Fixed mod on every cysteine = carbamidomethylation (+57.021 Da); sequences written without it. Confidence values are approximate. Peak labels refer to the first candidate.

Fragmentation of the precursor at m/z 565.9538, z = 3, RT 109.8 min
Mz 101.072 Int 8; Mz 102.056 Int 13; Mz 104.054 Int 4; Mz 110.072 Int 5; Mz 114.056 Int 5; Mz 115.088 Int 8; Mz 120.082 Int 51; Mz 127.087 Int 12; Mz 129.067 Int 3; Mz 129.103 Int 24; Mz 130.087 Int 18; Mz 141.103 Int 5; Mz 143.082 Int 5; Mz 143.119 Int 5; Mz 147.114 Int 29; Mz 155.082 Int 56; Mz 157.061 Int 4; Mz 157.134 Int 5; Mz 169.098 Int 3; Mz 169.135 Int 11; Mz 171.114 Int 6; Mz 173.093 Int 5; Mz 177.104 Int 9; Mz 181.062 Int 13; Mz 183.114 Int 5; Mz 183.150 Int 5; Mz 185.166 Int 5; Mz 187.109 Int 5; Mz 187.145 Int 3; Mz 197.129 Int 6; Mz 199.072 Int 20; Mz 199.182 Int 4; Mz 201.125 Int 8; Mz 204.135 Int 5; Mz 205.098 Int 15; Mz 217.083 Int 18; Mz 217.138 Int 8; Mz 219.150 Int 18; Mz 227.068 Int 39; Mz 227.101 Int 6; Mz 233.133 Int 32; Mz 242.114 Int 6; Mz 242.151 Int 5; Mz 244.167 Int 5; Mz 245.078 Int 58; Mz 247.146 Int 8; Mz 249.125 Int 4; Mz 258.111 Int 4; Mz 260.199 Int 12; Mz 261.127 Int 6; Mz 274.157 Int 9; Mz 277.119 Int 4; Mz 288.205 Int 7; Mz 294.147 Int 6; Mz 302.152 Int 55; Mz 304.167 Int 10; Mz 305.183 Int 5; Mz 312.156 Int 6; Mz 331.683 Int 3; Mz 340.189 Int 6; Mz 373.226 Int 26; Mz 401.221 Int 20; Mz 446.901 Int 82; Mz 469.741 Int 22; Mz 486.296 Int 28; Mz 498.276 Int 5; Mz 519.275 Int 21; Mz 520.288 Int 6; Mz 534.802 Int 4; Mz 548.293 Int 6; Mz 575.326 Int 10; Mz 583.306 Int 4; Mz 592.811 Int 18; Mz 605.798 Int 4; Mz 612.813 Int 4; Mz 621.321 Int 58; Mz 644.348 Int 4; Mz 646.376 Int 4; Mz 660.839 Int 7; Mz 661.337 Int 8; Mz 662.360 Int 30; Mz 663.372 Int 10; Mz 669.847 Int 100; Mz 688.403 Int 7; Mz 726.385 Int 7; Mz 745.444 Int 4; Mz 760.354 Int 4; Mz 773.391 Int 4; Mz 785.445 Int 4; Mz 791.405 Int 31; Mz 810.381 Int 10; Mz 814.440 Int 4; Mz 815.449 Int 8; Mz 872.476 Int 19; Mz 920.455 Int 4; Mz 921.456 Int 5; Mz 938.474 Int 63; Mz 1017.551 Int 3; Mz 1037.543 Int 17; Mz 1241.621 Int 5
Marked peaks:
a1	102.056
imm. F	120.082
int. PG-CO	127.087
y1-H2O	129.103
y1-NH3	130.087
y1	147.114
int. PG	155.082
int. GF-CO	177.104
int. GF	205.098
a2	217.083
int. FV-CO	219.150
b2-H2O	227.068
b2	245.078
int. FV	247.146
int. FE-CO	249.125
int. FE	277.119
int. PGF	302.152
int. GFV	304.167
y3	305.183
y6 2+	331.683
int. PGFV	401.221
y12 3+	446.901
y8 2+	469.741
y9 2+	519.275
int. PGFVF	548.293
y5	575.326
y10 2+	592.811
y11-NH3 2+	612.813
y11 2+	621.321
y6-H2O	644.348
y12-H2O 2+	660.839
y12-NH3 2+	661.337
y6	662.360
y12 2+	669.847
y13 2+	726.385
y7-H2O	773.391
y7	791.405
y8-H2O	920.455
y8-NH3	921.456
y8	938.474
y9	1037.543
Best hit: EDLPGFVFESNRGTK
Match confidence: firm, 99%
Calculated mass: 1694.8264 Da
Precursor mass error: +7.8 ppm
Explained intensity: 69%
From protein: E3 ubiquitin-protein ligase HECTD1 (HECTD1, Q9ULT8)
Location: 783-797

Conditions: Organism: Homo sapiens. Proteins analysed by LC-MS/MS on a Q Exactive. Experimental condition: method: Q Exactive, LC-MS/MS. The protein sample was treated with trypsin for digestion. Acquired with HCD fragmentation.